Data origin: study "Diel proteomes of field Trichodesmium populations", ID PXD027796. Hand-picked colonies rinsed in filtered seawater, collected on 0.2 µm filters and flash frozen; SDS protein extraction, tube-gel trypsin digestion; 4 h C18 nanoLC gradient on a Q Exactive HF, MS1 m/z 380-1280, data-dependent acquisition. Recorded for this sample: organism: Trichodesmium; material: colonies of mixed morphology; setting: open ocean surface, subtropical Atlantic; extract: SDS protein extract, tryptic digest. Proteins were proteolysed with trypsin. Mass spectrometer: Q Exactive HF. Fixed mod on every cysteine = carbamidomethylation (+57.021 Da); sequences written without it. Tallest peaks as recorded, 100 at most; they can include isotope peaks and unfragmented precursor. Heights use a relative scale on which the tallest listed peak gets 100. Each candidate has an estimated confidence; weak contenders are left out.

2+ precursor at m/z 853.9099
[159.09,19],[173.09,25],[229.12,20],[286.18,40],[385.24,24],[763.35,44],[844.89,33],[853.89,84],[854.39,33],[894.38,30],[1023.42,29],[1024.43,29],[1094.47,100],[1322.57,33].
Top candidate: TAIVEVAEMGGTCVNR (90%)
PTMs: only the fixed ones
Chemical formula: C69H119N21O25S2
Backbone bonds with an ion: 7 of 15
Peak identities:
173.09,b2
229.12,int. VE
286.18,b3
385.24,b4
763.35,y7
844.89,precursor-18(2+)
894.38,y8
1023.42,y9
1024.43,y9 M+1
1094.47,y10
1322.57,y12